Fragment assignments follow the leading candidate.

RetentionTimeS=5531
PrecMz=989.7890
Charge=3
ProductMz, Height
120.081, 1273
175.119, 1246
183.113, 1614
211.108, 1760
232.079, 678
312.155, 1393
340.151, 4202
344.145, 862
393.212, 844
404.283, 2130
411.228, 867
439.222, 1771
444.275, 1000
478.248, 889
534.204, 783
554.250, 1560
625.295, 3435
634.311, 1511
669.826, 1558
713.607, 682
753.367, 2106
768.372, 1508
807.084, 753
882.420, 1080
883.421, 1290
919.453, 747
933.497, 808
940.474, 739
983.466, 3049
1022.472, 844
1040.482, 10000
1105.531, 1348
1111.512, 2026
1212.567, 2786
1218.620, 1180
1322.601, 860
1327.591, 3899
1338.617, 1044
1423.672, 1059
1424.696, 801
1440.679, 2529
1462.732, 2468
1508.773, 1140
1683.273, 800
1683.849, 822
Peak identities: 120.081 immonium F | 175.119 y(1) | 183.113 a(2) | 211.108 b(2) | 312.155 a(3) | 340.151 b(3) | 344.145 int(EVD) | 439.222 b(4) | 478.248 y(4) | 534.204 int(C[Carbamidomethyl]MLE) | 554.250 b(5) | 625.295 b(6) | 753.367 y(6) | 768.372 y(14)-H2O++ | 882.420 y(7) | 983.466 y(8) | 1022.472 y(9)-H2O | 1040.482 y(9) | 1111.512 y(10) | 1212.567 y(11) | 1327.591 y(12) | 1423.672 y(13)-NH3 | 1440.679 y(13)
Sequence: [Gln->pyro-Glu]-QVEVDAQQC[Carbamidomethyl]MLEILDTAGTEQFTAMR
ID confidence: 99%
Formula: C124H199N33O45S3
Theoretical neutral mass: 2966.3460 Da
Precursor mass error: -0.3 ppm
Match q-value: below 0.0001
Observed mass: 2966.345 Da
Order taken from the database: Q1-V2, Q7-I13, Q21-F22, T23-M25

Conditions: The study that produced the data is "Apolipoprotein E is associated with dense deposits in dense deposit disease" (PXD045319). This sample is of Homo sapiens origin. Recorded for this sample: material: laser-microdissected glomeruli (FFPE kidney biopsy). The peptides come from proteins digested with trypsin.